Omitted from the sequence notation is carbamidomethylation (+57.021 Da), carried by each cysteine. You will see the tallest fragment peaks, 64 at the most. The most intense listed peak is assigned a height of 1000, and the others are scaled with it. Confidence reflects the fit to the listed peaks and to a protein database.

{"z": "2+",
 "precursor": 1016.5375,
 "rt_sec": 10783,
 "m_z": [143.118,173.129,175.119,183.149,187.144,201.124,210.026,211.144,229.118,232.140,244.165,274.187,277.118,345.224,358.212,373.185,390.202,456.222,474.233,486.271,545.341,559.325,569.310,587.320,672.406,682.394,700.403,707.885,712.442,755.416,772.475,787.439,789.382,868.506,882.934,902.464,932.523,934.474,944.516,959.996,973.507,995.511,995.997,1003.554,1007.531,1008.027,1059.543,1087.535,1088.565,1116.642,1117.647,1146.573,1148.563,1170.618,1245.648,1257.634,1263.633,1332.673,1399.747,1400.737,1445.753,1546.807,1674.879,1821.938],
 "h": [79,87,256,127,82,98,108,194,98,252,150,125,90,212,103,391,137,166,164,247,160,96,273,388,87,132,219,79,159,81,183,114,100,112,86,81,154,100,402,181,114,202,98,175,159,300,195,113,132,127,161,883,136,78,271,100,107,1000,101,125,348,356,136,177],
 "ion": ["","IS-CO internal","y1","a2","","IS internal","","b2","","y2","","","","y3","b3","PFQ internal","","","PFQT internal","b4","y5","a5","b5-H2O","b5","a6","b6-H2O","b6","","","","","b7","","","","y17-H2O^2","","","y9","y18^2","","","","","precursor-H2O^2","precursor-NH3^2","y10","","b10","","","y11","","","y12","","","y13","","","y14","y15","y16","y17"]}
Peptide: IPFQTISVSDGDQVTVLGR
Reliability: near certain, 99%
Molecular formula: C89H146N24O30
Calculated mass: 2031.0637 Da
Precursor error: -1.6 ppm
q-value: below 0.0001
Precursor neutral mass: 2031.060 Da
Residues the ladder does not order: G11-V14, T15-V16

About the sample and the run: Sample conditions: organism: Synechococcus; treatment: uninfected. Proteins were proteolysed with trypsin. How were the spectra acquired? On Q Exactive, using HCD.